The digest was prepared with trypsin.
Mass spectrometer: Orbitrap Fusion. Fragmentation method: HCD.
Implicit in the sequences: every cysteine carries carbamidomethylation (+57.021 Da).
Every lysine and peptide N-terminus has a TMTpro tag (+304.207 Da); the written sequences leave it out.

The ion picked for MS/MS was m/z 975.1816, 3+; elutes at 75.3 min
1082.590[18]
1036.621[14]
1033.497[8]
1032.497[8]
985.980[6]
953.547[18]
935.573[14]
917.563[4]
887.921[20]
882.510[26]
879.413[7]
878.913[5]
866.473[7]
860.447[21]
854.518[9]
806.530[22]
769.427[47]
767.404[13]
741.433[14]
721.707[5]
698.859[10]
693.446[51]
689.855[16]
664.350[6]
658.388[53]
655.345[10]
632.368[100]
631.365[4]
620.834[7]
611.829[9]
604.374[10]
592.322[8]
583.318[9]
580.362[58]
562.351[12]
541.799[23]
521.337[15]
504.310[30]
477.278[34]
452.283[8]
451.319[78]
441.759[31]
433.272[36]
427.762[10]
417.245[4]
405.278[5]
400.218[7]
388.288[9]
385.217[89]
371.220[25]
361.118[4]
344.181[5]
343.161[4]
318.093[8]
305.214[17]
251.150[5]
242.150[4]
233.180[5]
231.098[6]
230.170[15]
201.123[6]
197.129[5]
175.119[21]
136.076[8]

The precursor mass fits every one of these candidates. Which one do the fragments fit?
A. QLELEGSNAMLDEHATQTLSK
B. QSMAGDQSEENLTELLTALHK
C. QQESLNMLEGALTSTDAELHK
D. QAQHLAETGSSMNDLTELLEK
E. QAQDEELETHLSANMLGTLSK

D fits best. b and y ions with a match: 2 for A, 2 for B, 2 for C, 21 for D and 4 for E.

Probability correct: 0.99
Fragment annotation: y1 +K at 451.319 | y2 +E at 580.362 | y3 +L at 693.446 | y4 +L at 806.530 | y5 +E at 935.573 | y6 +T at 1036.621 | b1 +Q at 433.272 | b2 +A at 504.310 | b3 +Q at 632.368 | b4 +H at 769.427 | b4 2+ at 385.217 | b5 +L at 882.510 | b5 2+ at 441.759 | b6 +A at 953.547 | b6 2+ at 477.278 | b7 +E at 1082.590 | b7 2+ at 541.799 | b8 2+ +T at 592.322 | b9 2+ +G at 620.834 | b10 2+ +S at 664.350 | b14 2+ at 887.921 | y2-H2O at 562.351 | y5-H2O at 917.563 | b8-H2O 2+ at 583.318 | b9-H2O 2+ at 611.829 | b10-H2O 2+ at 655.345 | b11-H2O 2+ at 698.859 | b14-H2O 2+ at 878.913 | b14-NH3 2+ at 879.413 | a1 at 405.278 | a3 at 604.374 | a4 at 741.433 | a5 at 854.518 | internal ET at 231.098 | internal HL at 251.150 | internal NDL at 343.161 | internal LTE at 344.181 | internal MND at 361.118 | intact tag at 305.214